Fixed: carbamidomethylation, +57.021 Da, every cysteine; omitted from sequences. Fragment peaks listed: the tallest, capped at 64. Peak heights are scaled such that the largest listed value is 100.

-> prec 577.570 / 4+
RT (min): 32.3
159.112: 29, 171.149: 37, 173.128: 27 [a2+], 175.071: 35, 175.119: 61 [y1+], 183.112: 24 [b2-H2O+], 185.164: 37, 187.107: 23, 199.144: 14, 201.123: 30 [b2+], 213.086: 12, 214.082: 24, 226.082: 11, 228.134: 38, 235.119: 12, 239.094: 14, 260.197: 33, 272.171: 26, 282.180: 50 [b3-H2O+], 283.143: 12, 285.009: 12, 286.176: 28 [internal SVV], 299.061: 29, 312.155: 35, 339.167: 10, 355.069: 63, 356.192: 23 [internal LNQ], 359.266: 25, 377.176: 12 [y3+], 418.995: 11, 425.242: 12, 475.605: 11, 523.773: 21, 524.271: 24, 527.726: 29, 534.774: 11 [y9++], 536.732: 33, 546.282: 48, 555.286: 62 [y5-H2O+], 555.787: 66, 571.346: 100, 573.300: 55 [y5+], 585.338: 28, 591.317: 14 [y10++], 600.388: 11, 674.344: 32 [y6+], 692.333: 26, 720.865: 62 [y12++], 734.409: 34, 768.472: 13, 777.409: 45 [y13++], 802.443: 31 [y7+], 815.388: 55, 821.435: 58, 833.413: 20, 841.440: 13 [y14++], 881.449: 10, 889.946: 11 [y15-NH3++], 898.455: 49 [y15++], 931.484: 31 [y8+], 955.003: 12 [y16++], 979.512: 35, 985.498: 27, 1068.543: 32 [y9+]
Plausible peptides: {"LSVVLNQLCVLHEKTPVSDR": "near certain"}
Chemical formula: C100H171N29O31S
Explained intensity: 37%
Source protein: Albumin (ALB, P02768)
Species: Homo sapiens
Neutral mass: 2306.251 Da

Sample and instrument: Material from Homo sapiens was analysed. Conditions of this sample: material: lung tissue; clinical group: adjacent non-tumor lung; method: label-free LC-MS/MS, Q Exactive, basic reversed-phase fractionation; fraction: bRPLC fraction 06. Fragmentation technique: HCD.